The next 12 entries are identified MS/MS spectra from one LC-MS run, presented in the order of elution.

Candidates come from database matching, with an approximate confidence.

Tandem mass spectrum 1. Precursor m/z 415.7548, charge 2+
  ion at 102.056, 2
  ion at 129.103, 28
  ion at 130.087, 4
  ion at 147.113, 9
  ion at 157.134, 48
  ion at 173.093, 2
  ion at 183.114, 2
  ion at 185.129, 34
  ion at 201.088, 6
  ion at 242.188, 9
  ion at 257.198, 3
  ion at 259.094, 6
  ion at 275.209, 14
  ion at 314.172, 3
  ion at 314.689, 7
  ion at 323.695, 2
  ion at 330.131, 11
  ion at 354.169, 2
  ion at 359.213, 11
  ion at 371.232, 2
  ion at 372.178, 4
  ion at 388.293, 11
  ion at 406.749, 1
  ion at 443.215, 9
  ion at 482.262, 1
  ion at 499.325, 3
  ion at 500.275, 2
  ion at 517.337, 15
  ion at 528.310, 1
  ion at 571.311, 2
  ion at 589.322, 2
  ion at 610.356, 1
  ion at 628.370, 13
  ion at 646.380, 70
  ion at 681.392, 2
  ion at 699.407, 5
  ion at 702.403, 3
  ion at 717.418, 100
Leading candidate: LAEELKK
How sure: 0.99
Theoretical neutral mass: 829.4909 Da; Share of listed intensity explained: 97%; Cleavages seen: 6 of 6; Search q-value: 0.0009; Observed mass: 829.495 Da
Labelled peaks:
102.06  immonium E
129.10  y1-H2O
130.09  y1-NH3
147.11  y1
157.13  a2
173.09  AE-CO internal
185.13  b2
201.09  AE internal
242.19  LK internal
257.20  y2-H2O
259.09  EE internal
275.21  y2
314.17  b3
314.69  y5-H2O 2+
323.70  y5 2+
330.13  AEE internal
354.17  EEL-H2O internal
359.21  y6 2+
371.23  ELK internal
372.18  EEL internal
388.29  y3
406.75  precursor-H2O 2+
443.22  b4
499.33  y4-H2O
500.28  EELK internal
517.34  y4
628.37  y5-H2O
646.38  y5
699.41  y6-H2O
717.42  y6

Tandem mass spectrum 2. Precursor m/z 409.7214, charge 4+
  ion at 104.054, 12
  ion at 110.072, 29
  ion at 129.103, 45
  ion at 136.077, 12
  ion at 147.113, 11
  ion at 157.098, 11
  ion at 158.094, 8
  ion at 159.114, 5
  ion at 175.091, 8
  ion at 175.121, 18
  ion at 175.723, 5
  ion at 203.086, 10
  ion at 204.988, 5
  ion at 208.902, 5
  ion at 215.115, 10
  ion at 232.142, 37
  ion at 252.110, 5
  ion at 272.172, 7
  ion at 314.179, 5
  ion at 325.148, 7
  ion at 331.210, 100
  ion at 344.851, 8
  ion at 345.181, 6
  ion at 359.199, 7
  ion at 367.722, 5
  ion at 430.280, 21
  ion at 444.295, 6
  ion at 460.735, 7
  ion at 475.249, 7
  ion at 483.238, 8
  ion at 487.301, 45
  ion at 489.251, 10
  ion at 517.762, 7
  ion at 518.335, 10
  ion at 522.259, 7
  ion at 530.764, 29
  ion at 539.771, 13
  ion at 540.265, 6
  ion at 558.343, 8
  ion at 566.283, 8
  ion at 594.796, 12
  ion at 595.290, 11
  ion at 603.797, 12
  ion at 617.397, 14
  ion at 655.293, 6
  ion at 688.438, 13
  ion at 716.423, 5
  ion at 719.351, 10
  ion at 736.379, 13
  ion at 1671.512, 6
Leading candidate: HNKIENPSGTAGVVGR
How sure: 0.99
Theoretical neutral mass: 1634.8489 Da; Share of listed intensity explained: 68%; Cleavages seen: 10 of 15; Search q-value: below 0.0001; Observed mass: 1634.856 Da
Labelled peaks:
110.07  immonium H
129.10  GV-CO internal
157.10  GV internal
158.09  y1-NH3
175.12  y1
215.12  y2-NH3
232.14  y2
252.11  b2
331.21  y3
430.28  y4
460.74  b8 2+
487.30  y5
489.25  b9 2+
530.76  b10-H2O 2+
539.77  b10 2+
558.34  y6
566.28  b11-H2O 2+
594.80  b12-H2O 2+
595.29  b12-NH3 2+
603.80  b12 2+
719.35  b6-NH3
736.38  b6

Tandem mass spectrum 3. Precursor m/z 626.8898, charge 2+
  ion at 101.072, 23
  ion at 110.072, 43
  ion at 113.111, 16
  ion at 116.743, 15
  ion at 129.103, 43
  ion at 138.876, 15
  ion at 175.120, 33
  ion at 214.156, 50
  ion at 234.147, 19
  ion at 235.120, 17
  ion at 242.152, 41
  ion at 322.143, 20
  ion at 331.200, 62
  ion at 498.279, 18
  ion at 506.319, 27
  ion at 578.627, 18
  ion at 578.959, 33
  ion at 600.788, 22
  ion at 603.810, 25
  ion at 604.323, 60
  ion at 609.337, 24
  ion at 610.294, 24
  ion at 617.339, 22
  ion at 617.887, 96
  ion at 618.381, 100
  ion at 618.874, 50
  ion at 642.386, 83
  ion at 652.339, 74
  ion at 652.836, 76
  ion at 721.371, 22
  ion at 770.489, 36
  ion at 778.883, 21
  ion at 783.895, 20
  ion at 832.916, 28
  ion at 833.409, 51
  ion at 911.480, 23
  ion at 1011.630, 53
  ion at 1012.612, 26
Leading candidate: QILQKPLTPSK
How sure: 0.99
Theoretical neutral mass: 1251.7551 Da; Share of listed intensity explained: 44%; Cleavages seen: 5 of 10; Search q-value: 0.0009; Observed mass: 1251.765 Da
Labelled peaks:
101.07  a1
129.10  y1-H2O
214.16  a2
234.15  y2
242.15  b2
331.20  y3
506.32  y9 2+
617.89  precursor-H2O 2+
618.38  precursor-NH3 2+
642.39  y6
770.49  y7
1011.63  y9

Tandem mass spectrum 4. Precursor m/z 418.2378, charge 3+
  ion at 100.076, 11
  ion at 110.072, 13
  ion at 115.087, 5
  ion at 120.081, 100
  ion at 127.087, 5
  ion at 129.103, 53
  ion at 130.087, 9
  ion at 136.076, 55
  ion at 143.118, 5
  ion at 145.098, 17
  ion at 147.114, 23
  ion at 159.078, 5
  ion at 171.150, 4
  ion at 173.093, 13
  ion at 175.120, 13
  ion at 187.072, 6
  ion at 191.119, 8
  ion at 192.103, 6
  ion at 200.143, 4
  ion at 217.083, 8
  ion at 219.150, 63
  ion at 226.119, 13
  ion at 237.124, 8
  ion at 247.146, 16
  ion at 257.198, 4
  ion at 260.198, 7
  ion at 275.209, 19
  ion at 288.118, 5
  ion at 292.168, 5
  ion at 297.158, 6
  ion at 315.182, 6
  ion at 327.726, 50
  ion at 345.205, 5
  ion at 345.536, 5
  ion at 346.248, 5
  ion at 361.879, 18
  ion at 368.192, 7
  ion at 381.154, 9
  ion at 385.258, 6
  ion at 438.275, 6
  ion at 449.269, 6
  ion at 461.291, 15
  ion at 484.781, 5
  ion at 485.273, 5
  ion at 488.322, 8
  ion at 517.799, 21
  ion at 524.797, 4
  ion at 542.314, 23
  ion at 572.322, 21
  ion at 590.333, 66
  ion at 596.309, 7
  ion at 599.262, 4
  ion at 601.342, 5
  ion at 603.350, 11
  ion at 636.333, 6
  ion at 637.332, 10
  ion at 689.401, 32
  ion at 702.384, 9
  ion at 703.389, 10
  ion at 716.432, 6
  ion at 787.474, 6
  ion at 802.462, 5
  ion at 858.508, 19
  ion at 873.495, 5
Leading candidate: AFHQDIRPLR
How sure: 0.99
Theoretical neutral mass: 1251.6836 Da; Share of listed intensity explained: 25%; Cleavages seen: 5 of 9; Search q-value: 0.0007; Observed mass: 1251.692 Da
Labelled peaks:
110.07  immonium H
120.08  immonium F
175.12  y1
191.12  a2
327.73  y5 2+
345.54  y8 3+
381.15  HQD internal
385.26  y3
449.27  y7 2+
517.80  y8 2+
599.26  b5

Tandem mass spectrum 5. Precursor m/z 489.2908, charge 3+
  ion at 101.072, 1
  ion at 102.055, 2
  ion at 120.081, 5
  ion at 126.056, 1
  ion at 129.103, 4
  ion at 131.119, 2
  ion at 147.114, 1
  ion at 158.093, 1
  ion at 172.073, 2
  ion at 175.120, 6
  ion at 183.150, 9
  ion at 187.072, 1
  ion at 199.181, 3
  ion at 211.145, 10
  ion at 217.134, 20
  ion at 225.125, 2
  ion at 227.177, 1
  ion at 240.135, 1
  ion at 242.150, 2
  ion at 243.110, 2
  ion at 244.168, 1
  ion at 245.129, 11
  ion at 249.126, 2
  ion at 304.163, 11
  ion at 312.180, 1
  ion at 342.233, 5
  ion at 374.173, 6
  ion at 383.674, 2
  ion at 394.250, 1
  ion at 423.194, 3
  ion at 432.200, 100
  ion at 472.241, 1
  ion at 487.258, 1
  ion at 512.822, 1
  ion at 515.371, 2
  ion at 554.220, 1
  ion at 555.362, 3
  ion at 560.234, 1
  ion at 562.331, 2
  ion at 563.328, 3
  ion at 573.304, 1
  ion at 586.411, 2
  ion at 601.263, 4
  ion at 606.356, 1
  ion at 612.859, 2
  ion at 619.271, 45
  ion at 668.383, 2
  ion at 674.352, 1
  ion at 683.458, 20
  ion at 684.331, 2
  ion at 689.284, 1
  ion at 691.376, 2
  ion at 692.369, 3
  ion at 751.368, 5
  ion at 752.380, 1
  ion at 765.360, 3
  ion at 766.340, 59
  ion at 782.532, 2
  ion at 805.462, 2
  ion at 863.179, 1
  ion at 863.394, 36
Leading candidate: IQAEGGQVPALVRK
How sure: 0.90
Theoretical neutral mass: 1464.8413 Da; Share of listed intensity explained: 12%; Cleavages seen: 7 of 13; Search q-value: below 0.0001; Observed mass: 1464.851 Da
Labelled peaks:
101.07  immonium Q
102.06  immonium E
129.10  y1-H2O
147.11  y1
225.13  b2-NH3
242.15  b2
342.23  y6 2+
512.82  y10 2+
515.37  y4
586.41  y5
612.86  y12 2+
668.38  y13-NH3 2+
683.46  y6
684.33  b7
782.53  y7
Likely also present: IPFEGEER, 2+, precursor 488.74. Ions: y1 175.12, b2 211.15, y2 304.16, b4 487.26, y5 619.27, y6 766.34, y7 863.39

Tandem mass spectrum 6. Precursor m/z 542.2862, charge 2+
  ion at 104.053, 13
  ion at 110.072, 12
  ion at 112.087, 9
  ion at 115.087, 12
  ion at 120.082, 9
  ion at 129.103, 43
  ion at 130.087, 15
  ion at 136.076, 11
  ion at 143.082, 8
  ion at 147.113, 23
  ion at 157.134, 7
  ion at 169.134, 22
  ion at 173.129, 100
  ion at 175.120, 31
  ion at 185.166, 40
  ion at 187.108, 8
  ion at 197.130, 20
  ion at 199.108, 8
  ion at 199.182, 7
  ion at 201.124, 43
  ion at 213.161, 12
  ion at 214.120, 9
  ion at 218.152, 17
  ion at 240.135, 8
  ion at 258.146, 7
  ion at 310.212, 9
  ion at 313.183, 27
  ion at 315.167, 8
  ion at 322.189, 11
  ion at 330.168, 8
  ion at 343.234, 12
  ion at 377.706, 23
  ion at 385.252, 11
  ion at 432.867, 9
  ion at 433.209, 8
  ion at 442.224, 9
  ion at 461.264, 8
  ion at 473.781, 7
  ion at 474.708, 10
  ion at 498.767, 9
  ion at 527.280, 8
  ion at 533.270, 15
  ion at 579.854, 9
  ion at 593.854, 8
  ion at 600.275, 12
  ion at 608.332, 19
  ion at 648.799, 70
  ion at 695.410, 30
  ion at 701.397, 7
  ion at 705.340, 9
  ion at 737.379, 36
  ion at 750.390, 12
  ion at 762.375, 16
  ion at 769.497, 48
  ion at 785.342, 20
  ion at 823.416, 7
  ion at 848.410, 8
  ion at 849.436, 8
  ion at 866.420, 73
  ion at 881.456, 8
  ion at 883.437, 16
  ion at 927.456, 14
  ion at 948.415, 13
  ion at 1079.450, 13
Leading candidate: SLEEFRFR
How sure: 0.99
Theoretical neutral mass: 1082.5509 Da; Share of listed intensity explained: 39%; Cleavages seen: 6 of 7; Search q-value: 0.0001; Observed mass: 1082.558 Da
Labelled peaks:
112.09  immonium R-NH3
120.08  immonium F
173.13  a2
175.12  y1
201.12  b2
313.18  y4 2+
322.19  y2
330.17  b3
377.71  y5 2+
442.22  y6 2+
461.26  y3-NH3
498.77  y7 2+
608.33  y4-NH3
737.38  y5-NH3
762.38  b6
866.42  y6-NH3
883.44  y6

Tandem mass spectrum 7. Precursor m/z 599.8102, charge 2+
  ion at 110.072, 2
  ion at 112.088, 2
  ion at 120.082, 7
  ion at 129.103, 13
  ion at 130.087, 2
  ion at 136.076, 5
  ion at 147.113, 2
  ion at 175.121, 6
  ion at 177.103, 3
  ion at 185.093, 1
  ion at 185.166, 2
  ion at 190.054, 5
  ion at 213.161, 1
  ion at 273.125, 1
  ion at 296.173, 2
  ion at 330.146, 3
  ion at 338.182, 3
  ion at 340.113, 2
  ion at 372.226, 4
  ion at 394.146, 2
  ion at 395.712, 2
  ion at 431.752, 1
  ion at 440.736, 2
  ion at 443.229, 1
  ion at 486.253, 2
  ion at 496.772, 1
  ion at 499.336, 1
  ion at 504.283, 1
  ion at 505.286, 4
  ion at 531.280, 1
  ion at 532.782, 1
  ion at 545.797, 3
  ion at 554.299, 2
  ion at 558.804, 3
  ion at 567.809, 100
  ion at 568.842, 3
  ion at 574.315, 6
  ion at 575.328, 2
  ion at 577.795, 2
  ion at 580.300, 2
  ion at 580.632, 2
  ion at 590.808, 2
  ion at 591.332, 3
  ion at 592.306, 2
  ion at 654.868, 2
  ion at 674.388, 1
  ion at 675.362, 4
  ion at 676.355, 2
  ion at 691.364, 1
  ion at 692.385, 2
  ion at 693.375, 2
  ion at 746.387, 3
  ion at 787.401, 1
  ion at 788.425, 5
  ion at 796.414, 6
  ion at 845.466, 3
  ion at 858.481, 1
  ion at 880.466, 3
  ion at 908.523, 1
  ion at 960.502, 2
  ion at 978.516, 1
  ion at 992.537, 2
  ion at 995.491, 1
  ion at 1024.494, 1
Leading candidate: [+42.0106]-M[+15.9949]FGLTPYRR
How sure: 0.99
Theoretical neutral mass: 1197.5965 Da; Share of listed intensity explained: 64%; Cleavages seen: 6 of 8; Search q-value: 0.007; Observed mass: 1197.606 Da
Labelled peaks:
112.09  immonium R-NH3
120.08  immonium F
136.08  immonium Y
175.12  y1
190.05  b1
273.13  b2-CH4SO
296.17  y4 2+
330.15  b3-CH4SO
338.18  y5-NH3 2+
394.15  b3
431.75  y7 2+
443.23  b4-CH4SO
496.77  y8-NH3 2+
505.29  y8 2+
567.81  precursor-CH4SO 2+
574.32  y4-NH3
590.81  precursor-H2O 2+
591.33  y4
674.39  y5-H2O
675.36  y5-NH3
692.39  y5
845.47  y7-NH3
960.50  b8-CH4SO
992.54  y8-NH3
1024.49  b8

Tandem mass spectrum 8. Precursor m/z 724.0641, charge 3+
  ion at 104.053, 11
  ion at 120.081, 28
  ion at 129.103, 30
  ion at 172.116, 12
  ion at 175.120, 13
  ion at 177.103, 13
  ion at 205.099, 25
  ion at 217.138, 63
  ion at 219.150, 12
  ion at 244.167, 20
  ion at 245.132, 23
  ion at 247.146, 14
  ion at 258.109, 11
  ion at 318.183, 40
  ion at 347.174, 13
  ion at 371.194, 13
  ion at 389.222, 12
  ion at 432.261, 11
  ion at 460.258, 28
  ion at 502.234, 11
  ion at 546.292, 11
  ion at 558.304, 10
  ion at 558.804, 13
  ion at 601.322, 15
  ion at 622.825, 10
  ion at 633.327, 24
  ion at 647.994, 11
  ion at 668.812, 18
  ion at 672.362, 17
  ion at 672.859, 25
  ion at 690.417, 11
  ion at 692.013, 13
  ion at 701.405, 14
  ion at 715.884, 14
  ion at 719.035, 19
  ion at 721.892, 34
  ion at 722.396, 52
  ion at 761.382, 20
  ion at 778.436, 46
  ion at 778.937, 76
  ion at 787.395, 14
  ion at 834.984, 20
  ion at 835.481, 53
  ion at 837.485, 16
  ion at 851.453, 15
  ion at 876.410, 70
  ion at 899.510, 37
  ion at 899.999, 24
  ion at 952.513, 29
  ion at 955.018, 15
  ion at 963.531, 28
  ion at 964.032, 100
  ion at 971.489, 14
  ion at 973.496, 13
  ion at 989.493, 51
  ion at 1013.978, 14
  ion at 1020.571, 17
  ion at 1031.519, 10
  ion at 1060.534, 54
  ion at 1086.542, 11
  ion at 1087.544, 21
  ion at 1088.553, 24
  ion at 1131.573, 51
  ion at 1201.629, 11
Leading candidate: MIEQLIVVEGKNDAEAVRR
How sure: 0.98
Theoretical neutral mass: 2169.1576 Da; Share of listed intensity explained: 31%; Cleavages seen: 9 of 18; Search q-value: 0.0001; Observed mass: 2169.170 Da
Labelled peaks:
104.05  immonium M
175.12  y1
217.14  a2
245.13  b2
371.19  IEQ internal
502.23  b4
558.30  y10 2+
558.80  y10 2+ iso1
622.83  y11 2+
672.36  y12 2+
672.86  y12 2+ iso1
701.41  y6
721.89  y13 2+
722.40  y13 2+ iso1
778.44  y14 2+
778.94  y14 2+ iso1
834.98  y15 2+
955.02  y17-NH3 2+
963.53  y17 2+

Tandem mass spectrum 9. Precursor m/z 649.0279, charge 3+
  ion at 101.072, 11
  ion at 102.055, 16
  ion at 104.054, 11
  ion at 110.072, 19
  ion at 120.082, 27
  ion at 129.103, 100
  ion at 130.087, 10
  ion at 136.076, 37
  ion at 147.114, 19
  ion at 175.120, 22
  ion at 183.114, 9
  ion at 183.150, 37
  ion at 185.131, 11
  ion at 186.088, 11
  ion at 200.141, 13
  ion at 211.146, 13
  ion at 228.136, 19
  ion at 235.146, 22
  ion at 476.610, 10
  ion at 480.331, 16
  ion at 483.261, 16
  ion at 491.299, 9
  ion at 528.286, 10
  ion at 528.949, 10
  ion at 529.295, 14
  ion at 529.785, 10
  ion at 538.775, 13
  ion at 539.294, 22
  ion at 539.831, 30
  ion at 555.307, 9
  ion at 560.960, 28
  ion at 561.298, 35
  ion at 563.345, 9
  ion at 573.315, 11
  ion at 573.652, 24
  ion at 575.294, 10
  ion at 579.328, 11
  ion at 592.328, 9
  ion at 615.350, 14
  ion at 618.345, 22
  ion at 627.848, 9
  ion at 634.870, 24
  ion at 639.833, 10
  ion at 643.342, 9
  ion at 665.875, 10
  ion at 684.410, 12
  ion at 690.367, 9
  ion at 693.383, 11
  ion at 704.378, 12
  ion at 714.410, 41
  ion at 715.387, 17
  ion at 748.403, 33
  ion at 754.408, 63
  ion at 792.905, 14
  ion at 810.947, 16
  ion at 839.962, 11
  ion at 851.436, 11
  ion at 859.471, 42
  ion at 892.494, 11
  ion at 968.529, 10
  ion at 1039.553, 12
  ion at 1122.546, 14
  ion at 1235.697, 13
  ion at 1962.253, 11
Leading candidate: INPITGNPVYKPEYLAR
How sure: 0.90
Theoretical neutral mass: 1944.0469 Da; Share of listed intensity explained: 33%; Cleavages seen: 7 of 16; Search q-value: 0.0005; Observed mass: 1944.062 Da
Labelled peaks:
102.06  immonium E
136.08  immonium Y
175.12  y1
200.14  a2
228.14  b2
483.26  PITGN internal
561.30  y9-NH3 2+
573.32  y15 3+
579.33  b6-NH3
618.35  y10 2+
643.34  precursor-NH3 3+
748.40  y6
754.41  y13 2+
810.95  y14 2+
859.47  y15 2+
1039.55  y8
1235.70  y10

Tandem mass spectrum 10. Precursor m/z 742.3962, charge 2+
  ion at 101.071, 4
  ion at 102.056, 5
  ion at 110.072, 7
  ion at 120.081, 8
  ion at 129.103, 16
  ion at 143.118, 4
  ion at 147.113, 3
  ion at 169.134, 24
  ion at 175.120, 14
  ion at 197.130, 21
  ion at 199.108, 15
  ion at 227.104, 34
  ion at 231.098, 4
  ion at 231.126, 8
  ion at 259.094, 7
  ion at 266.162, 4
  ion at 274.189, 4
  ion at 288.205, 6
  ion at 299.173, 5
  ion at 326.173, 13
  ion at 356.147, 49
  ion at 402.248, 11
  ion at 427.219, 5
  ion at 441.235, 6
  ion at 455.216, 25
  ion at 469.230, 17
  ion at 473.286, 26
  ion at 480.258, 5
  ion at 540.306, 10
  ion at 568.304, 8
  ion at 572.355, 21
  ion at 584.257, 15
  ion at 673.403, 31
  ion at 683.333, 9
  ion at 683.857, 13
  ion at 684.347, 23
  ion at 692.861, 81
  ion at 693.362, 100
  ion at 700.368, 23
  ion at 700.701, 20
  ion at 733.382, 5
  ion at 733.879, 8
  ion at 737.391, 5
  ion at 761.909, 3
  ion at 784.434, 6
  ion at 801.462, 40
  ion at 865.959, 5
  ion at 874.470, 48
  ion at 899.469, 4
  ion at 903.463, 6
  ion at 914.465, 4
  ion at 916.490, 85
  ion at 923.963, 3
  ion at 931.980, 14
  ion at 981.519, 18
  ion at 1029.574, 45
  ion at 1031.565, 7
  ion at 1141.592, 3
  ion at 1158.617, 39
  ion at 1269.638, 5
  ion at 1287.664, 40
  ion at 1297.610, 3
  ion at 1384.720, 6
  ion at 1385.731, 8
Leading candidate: VPEEIDQTVANLR
How sure: 0.99
Theoretical neutral mass: 1482.7678 Da; Share of listed intensity explained: 79%; Cleavages seen: 12 of 12; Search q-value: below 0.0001; Observed mass: 1482.778 Da
Labelled peaks:
101.07  immonium Q
102.06  immonium E
169.13  a2
175.12  y1
197.13  b2
199.11  PE-CO internal
227.10  PE internal
231.10  EE-CO internal
259.09  EE internal
288.21  y2
299.17  ANL internal
326.17  b3
356.15  PEE internal
402.25  y3
427.22  a4
455.22  b4
469.23  PEEI internal
473.29  y4
540.31  a5
568.30  b5
572.36  y5
584.26  PEEID internal
673.40  y6
683.33  b6
683.86  y12-H2O 2+
684.35  y12-NH3 2+
692.86  y12 2+
693.36  y12 2+ iso1
733.88  precursor-NH3 2+
784.43  y7-NH3
801.46  y7
899.47  y8-NH3
916.49  y8
1029.57  y9
1141.59  y10-NH3
1158.62  y10
1287.66  y11
1384.72  y12
1385.73  y12 iso1

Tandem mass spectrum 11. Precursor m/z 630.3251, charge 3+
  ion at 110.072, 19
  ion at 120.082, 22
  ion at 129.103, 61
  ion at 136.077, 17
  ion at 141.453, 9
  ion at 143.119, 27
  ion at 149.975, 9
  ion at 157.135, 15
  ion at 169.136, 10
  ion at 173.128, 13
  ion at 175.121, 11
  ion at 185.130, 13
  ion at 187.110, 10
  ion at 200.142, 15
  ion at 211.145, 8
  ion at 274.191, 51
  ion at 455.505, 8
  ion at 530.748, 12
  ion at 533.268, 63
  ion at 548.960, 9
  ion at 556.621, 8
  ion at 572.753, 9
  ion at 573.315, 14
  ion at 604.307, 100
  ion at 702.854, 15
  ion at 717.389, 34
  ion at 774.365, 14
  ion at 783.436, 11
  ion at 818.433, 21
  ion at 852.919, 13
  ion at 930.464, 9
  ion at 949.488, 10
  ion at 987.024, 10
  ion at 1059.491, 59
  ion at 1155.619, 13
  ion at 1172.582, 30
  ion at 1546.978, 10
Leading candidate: KVMDDQGLGDLLAGSDVR
How sure: 0.90
Theoretical neutral mass: 1887.9360 Da; Share of listed intensity explained: 53%; Cleavages seen: 7 of 17; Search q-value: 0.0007; Observed mass: 1887.953 Da
Labelled peaks:
157.14  LA-CO internal
175.12  y1
185.13  LA internal
211.15  b2-NH3
274.19  y2
533.27  y5
604.31  y6
717.39  y7
774.37  b7
1059.49  b10
1155.62  y12-NH3
1172.58  b11

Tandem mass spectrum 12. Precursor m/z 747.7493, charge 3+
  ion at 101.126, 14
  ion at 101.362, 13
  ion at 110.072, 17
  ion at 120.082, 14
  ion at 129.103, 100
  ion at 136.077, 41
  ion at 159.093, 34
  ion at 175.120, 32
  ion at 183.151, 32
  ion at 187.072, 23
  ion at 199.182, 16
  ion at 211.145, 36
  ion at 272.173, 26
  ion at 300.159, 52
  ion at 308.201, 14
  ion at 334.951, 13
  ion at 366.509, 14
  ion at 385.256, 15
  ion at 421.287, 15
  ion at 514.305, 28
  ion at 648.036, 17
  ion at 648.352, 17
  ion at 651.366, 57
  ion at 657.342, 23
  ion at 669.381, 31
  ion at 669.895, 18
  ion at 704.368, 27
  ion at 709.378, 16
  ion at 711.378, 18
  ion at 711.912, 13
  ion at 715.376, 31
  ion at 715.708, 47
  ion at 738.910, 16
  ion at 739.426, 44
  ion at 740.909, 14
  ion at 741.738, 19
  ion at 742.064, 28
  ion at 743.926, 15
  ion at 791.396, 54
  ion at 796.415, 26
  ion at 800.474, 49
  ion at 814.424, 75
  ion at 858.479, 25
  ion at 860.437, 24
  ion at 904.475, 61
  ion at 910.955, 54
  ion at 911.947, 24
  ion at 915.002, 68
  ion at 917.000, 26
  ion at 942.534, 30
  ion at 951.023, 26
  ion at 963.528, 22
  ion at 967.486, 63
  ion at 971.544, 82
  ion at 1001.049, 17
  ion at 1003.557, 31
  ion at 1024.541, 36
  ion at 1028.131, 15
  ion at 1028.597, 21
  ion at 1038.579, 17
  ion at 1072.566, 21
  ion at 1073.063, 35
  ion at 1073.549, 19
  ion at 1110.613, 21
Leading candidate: ADILNDIRAQKVLSDELTAR
How sure: 0.99
Theoretical neutral mass: 2240.2125 Da; Share of listed intensity explained: 31%; Cleavages seen: 11 of 19; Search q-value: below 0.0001; Observed mass: 2240.226 Da
Labelled peaks:
175.12  y1
187.07  b2
300.16  b3
648.04  y17 3+
669.38  b12 2+
704.37  y6
741.74  precursor-H2O 3+
742.06  precursor-NH3 3+
743.93  y13 2+
791.40  y7
800.47  y14 2+
904.48  y8
915.00  y16 2+
971.54  y17 2+
1003.56  y9
1110.61  b10

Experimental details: Organism: Acididesulfobacillus acetoxydans. Recorded for this sample: strain: DSM 29876; material: cells; medium: anoxic basal medium with glycerol and yeast extract; time: mid-exponential phase; treatment: sulfate as electron acceptor (20 mM sulfate). Protease: trypsin. Recorded with HCD fragmentation (instrument: Orbitrap Exploris 480).